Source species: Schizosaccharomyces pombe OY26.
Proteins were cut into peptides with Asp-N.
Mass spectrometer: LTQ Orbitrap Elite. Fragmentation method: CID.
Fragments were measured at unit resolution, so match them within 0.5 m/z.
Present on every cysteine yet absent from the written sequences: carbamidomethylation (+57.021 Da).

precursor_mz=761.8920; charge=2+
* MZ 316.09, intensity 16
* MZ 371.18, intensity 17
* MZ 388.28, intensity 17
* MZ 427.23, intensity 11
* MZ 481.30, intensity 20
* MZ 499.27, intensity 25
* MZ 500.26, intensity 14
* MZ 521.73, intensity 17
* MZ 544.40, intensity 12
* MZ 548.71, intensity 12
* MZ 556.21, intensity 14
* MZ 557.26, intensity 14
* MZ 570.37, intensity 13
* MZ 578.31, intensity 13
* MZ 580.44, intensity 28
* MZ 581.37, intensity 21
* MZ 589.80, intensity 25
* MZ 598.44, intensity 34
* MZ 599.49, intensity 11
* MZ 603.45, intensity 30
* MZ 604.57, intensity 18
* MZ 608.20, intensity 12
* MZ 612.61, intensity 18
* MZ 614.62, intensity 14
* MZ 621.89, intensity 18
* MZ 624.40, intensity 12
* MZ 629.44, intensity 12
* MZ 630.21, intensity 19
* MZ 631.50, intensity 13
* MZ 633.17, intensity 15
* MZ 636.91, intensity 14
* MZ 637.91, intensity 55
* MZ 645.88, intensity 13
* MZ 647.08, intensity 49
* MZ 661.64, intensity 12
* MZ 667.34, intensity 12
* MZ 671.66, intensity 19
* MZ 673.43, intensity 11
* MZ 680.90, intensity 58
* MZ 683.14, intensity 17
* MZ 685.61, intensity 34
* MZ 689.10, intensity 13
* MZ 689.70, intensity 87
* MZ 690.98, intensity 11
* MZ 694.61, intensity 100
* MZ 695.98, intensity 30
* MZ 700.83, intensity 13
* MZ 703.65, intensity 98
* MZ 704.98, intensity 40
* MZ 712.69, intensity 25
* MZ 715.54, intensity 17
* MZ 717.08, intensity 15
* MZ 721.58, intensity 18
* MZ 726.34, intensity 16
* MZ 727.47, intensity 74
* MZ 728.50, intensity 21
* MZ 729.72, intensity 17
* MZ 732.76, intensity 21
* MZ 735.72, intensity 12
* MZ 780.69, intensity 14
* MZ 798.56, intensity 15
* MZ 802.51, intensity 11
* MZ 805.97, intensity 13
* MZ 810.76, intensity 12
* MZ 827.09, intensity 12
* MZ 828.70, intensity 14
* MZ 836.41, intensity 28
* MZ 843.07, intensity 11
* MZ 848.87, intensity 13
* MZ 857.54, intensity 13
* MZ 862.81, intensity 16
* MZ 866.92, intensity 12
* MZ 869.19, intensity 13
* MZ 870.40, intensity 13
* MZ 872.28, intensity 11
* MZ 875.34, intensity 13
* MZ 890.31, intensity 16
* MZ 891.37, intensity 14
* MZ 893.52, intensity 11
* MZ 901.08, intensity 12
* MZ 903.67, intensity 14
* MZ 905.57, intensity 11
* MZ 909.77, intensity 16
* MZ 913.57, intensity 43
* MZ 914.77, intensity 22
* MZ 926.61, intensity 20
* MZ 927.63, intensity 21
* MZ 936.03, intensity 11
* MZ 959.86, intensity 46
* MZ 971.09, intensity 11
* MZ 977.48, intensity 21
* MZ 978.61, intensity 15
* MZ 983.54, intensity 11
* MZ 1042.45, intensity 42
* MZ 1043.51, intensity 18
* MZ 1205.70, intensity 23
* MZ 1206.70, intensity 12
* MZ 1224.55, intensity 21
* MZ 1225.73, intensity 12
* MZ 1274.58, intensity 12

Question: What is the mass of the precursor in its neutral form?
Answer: 1521.769 Da, obtained as 2 × (m/z − 1.00728).

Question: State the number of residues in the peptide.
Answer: 13 residues in total.

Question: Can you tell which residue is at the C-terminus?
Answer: Valine, i.e. V.

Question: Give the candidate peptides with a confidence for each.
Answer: DRVKVEGEEYSLV [firm, 99%]

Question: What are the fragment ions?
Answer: 703.65 [b12 2+]; 727.47 [b6]; 647.08 [b11 2+]; 913.57 [b8]; 1042.45 [b9]; 598.44 [b5]; 603.45 [b10 2+]; 580.44 [b5-H2O]; 499.27 [b4]; 1205.70 [b10]; 728.50 [b6 iso1]; 481.30 [y4 or b4-H2O]; 1043.51 [b9 iso1]; 371.18 [b3]; 1206.70 [b10 iso1]; 599.49 [b5 iso1]

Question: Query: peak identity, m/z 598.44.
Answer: The signal at m/z 598.44 corresponds to b5, namely the first 5 residues (DRVKV), charge 1+.

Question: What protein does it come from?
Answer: Dihydroxyacetone kinase 1 (dak1, O13902), residues 325 to 337.

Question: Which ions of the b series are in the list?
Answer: b3, b4, b5, b6, b8, b9, b10, b11 and b12.